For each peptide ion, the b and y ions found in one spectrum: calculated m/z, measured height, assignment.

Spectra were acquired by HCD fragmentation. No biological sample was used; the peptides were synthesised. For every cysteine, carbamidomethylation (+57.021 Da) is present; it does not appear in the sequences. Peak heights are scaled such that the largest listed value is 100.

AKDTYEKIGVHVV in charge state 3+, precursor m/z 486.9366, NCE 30
118.086	10	y1+
200.139	29	b2+
217.155	28	y2+
312.197	8	y6++
315.166	14	b3+
354.214	21	y3+
376.245	6	y7++
416.214	5	b4+
418.711	2	b7++
453.282	4	y4+
475.253	10	b8++
510.303	37	y5+
553.298	20	b10++
572.822	14	y10++
579.277	10	b5+
621.828	100	b11++
623.388	33	y6+
630.335	72	y11++
671.362	7	b12++
694.383	10	y12++
708.320	15	b6+
751.482	12	y7+
836.415	11	b7+
880.525	8	y8+
1105.589	3	b10+

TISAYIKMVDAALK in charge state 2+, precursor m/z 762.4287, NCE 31
147.113	41	y1+
215.139	61	b2+
260.197	34	y2+
302.171	23	b3+
331.234	11	y3+
373.208	16	b4+
374.207	3	y7++
389.229	2	b7++
402.271	49	y4+
438.255	3	y8++
494.797	4	y9++
517.298	15	y5+
536.271	25	b5+
561.797	3	b10++
576.328	18	y10++
597.315	3	b11++
611.847	20	y11++
616.366	12	y6+
632.834	2	b12++
649.356	9	b6+
655.363	100	y12++
711.905	11	y13++
747.407	49	y7+
777.451	3	b7+
875.502	77	y8+
908.491	15	b8+
988.586	49	y9+
1007.559	7	b9+
1122.586	14	b10+
1151.649	33	y10+
1193.623	4	b11+
1222.686	10	y11+
1264.661	14	b12+
1309.718	60	y12+
1377.745	4	b13+

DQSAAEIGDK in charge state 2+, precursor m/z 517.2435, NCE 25
147.113	4	y1+
244.093	55	b2+
262.140	2	y2+
319.161	13	y3+
331.125	10	b3+
402.162	2	b4+
432.245	9	y4+
459.730	2	y9++
473.199	2	b5+
561.288	11	y5+
602.242	2	b6+
632.325	30	y6+
703.362	30	y7+
715.326	2	b7+
790.394	100	y8+

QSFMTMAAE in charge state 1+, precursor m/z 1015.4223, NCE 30
148.060	12	y1+
216.098	50	b2+
363.166	100	b3+
494.207	22	b4+
595.254	29	b5+

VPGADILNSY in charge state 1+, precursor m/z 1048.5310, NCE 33
182.081	2	y1+
197.128	12	b2+
254.150	7	b3+
269.113	5	y2+
325.187	11	b4+
383.156	6	y3+
440.214	100	b5+
496.240	3	y4+
553.298	75	b6+
609.324	3	y5+
666.382	42	b7+
780.425	26	b8+
852.410	2	y8+
867.457	9	b9+
949.463	41	y9+

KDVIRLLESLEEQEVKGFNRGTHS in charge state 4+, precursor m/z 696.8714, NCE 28
106.050	5	y1+
243.109	8	y2+
244.129	8	b2+
343.198	3	b3+
419.779	7	b7++
438.210	7	y8++
484.300	11	b8++
502.257	16	y9++
527.816	6	b9++
539.925	3	y14+++
551.791	23	y10++
577.620	7	y15+++
584.358	9	b10++
606.631	7	y16+++
616.313	10	y11++
656.365	6	b17+++
680.342	15	y12++
713.401	11	b12++
744.863	15	y13++
777.430	15	b13++
809.384	29	y14++
814.763	12	y21+++
818.390	4	y7+
841.952	20	b14++
847.786	32	y22+++
848.126	42	b22+++
865.926	6	y15++
875.412	27	y8+
886.128	100	y23+++
891.486	10	b15++
909.442	20	y16++
973.964	7	y17++
1003.507	9	y9+

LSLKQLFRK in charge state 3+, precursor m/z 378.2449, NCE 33
147.113	8	y1+
201.123	12	b2+
303.214	6	y2+
346.216	8	y5++
410.264	33	y6++
450.282	26	y3+
466.806	8	y7++
510.322	25	y8++
563.366	49	y4+
570.361	4	b5+
691.425	100	y5+
819.520	35	y6+

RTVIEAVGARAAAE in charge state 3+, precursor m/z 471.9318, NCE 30
148.060	18	y1+
219.098	9	y2+
300.179	5	b5++
335.698	5	b6++
357.224	12	b3+
372.704	4	y8++
385.232	1	b7++
470.309	18	b4+
517.273	3	y5+
527.312	6	b10++
562.830	4	b11++
588.310	10	y6+
598.349	24	b12++
599.351	52	b5+
633.867	25	b13++
645.331	100	y7+
670.388	72	b6+
744.400	13	y8+
769.457	3	b7+
815.437	7	y9+

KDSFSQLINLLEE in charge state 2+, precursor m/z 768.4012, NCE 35
148.060	39	y1+
244.129	12	b2+
277.103	39	y2+
331.161	7	b3+
390.187	29	y3+
403.706	20	b7++
460.248	20	b8++
478.230	12	b4+
503.271	15	y4+
517.269	39	b9++
573.811	78	b10++
617.314	5	y5+
693.320	39	b6+
806.404	90	b7+
919.488	59	b8+
1033.531	100	b9+
1146.615	73	b10+
1259.699	22	b11+

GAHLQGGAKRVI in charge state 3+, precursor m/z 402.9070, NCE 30
129.066	26	b2+
132.102	10	y1+
266.125	61	b3+
293.705	16	y5++
322.216	16	y6++
350.727	26	y7++
379.209	23	b4+
387.271	29	y3+
414.756	55	y8++
471.298	100	y9++
515.366	48	y4+
539.828	84	y10++
586.404	23	y5+
621.310	16	b7+
643.425	16	y6+
700.446	84	y7+
828.505	35	y8+